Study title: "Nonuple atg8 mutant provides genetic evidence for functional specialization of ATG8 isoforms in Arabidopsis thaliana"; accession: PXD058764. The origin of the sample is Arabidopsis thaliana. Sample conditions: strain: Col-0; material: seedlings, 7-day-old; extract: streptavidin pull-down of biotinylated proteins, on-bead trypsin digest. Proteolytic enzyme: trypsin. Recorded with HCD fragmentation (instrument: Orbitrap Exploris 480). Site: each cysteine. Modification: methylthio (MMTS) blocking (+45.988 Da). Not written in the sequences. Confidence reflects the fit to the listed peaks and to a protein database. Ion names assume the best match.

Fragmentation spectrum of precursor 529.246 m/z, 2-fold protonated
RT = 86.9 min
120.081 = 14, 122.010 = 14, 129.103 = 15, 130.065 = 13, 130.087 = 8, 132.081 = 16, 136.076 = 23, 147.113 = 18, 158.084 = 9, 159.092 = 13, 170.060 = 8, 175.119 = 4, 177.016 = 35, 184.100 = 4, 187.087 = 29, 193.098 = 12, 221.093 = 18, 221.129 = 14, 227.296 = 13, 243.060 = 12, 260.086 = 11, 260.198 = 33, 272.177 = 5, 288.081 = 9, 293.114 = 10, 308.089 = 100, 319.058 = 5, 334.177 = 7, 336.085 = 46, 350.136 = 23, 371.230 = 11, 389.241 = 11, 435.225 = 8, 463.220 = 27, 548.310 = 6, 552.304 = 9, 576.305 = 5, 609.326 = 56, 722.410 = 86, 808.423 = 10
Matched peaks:
mz,ion
147.11,y1 +K
260.20,y2 +L
389.24,y3 +E
552.30,y4 +Y
609.33,y5 +G
722.41,y6 +L
336.09,b2 +CW
129.10,y1-H2O
130.09,y1-NH3
371.23,y3-H2O
122.01,a1
308.09,a2
193.10,internal GY-CO
221.09,internal GY
293.11,internal YE
334.18,internal LGY
350.14,internal GYE
463.22,internal LGYE
136.08,imm Y
159.09,imm W
Candidate peptides:
* CWLGYELK (99%)
Modified residues: only the fixed ones; Theoretical neutral mass: 1056.4773 Da; Backbone bonds with an ion: 6 of 7; Precursor neutral mass: 1056.477 Da